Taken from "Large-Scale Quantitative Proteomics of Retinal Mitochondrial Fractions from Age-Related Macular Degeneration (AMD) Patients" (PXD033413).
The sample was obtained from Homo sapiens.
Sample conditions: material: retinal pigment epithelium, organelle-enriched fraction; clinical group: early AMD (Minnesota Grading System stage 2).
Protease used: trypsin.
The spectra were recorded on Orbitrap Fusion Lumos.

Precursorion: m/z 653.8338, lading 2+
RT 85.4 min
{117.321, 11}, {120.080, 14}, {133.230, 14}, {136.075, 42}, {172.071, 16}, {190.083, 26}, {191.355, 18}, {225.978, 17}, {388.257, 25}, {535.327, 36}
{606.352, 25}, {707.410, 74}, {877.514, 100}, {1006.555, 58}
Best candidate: DGQEGITAFLQK
Estimated confidence: 0.99
PTMs: none | Chemical formula: C57H91N15O20 | Error: -2.6 ppm | Bond coverage: 6 of 11 | From protein: Enoyl-CoA hydratase domain-containing protein 3, mitochondrial (ECHDC3, Q96DC8) | Protein's organism: Homo sapiens | Neutral mass: 1305.653 Da | Order not shown by the fragments: D1-Q3, G5-I6, L10-K12
Identified fragments:
120.080 → imm(F)
388.257 → y3
535.327 → y4
606.352 → y5
707.410 → y6
877.514 → y8
1006.555 → y9